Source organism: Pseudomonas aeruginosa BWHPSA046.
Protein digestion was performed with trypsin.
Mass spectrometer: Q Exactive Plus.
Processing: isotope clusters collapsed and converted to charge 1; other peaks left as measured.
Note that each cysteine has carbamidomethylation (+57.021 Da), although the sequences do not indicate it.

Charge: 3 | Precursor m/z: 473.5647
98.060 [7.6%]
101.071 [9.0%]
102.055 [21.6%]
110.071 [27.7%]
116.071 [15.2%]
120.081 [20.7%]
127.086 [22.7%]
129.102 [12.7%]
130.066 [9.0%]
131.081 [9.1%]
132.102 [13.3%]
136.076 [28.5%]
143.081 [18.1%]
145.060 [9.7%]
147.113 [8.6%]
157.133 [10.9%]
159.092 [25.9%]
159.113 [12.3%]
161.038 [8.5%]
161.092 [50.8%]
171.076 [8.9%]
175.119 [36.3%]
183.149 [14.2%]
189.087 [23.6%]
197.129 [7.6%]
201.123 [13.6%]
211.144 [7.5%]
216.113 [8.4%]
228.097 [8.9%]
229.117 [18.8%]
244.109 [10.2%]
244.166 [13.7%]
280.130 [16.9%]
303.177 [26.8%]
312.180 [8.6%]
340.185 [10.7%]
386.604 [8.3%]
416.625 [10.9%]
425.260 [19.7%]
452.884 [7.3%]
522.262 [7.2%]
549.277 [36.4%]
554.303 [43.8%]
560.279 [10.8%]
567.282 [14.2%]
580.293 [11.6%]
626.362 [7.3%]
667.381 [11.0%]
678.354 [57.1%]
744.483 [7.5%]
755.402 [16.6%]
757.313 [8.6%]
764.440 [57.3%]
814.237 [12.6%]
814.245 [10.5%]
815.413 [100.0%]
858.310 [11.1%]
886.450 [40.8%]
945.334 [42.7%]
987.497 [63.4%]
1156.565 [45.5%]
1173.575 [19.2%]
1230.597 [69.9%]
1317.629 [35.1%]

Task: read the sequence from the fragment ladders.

The neutral mass of the precursor (m/z 473.5647, 3+) is 1417.672 Da.

With water plus a proton (19.018) as the starting point, the y ladder from the C-terminus reads:
y1 175.119: +156.101 = R
y2 303.177: +128.058 = Q
y? 678.354: +375.177 = an unassigned stretch
y? 815.413: +137.059 = H
y? 886.450: +71.037 = A
y? 987.497: +101.047 = T
y? 1173.575: +186.078 = W
y? 1230.597: +57.022 = G
y? 1317.629: +87.032 = S
Delta mass, final y ion to intact peptide (MH+): 101.05 = T

Reading, N- to C-terminus: TSGWTAH[gap 375.177]QR (unresolved stretches are given as masses).

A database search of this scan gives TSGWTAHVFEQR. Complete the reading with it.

VFE accounts for the 375.177 gap (calc. 375.179).
Its calculated mass is 1417.674 Da, and the precursor gives 1417.672.

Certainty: confident, 99%
Interpreted peaks: {"815.413": "y6", "1230.597": "y10", "987.497": "y8", "678.354": "y5", "161.092": "a2", "886.450": "y7", "175.119": "y1", "1317.629": "y11", "110.071": "imm(H)", "303.177": "y2", "159.092": "imm(W)", "189.087": "b2", "102.055": "imm(E)", "120.081": "imm(F)", "1173.575": "y9", "244.109": "internal GW", "145.060": "internal SG", "101.071": "imm(Q)", "171.076": "b2-H2O", "228.097": "b3-H2O", "216.113": "internal GW-CO"}